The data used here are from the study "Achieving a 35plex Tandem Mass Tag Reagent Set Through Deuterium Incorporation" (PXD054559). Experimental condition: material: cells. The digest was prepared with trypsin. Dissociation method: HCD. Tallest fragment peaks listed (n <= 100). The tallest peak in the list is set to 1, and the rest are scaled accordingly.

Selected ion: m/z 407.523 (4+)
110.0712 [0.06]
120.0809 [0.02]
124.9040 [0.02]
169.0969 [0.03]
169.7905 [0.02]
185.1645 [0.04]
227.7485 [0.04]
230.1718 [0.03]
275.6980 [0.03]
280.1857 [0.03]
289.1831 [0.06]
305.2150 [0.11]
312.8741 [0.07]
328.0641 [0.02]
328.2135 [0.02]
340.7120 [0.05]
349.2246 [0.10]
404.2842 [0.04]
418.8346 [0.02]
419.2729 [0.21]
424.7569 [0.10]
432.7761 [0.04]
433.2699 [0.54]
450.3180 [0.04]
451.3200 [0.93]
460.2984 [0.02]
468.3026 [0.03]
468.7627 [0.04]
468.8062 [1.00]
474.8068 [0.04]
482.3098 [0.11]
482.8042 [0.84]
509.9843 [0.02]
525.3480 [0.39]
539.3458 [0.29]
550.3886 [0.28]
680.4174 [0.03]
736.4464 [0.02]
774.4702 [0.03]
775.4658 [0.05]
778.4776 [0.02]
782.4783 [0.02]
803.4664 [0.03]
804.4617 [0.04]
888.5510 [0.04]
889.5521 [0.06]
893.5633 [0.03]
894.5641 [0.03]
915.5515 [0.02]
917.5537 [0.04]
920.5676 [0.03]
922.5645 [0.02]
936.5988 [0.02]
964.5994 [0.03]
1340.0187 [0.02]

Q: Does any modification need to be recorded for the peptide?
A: Yes, it has a TMTpro tag on the N-terminus and a TMTpro tag on K9.

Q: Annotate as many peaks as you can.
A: 451.32 y1 +K[TMTpro] | 550.39 y2 +V | 275.70 y2 2+ | 404.28 b1 +[TMTpro]-V | 349.22 b3 2+ +HR | 433.27 b5 2+ +PA | 289.18 b5 3+ | 964.60 b6 +V | 482.80 b6 2+ | 539.35 b7 2+ +L | 680.42 b3-NH3 | 340.71 b3-NH3 2+ | 424.76 b5-NH3 2+ | 169.10 PA internal | 110.07 immonium H | 305.22 intact tag

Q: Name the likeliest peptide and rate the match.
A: [TMTpro]-VHRPAVLVK[TMTpro]
Conf.: confident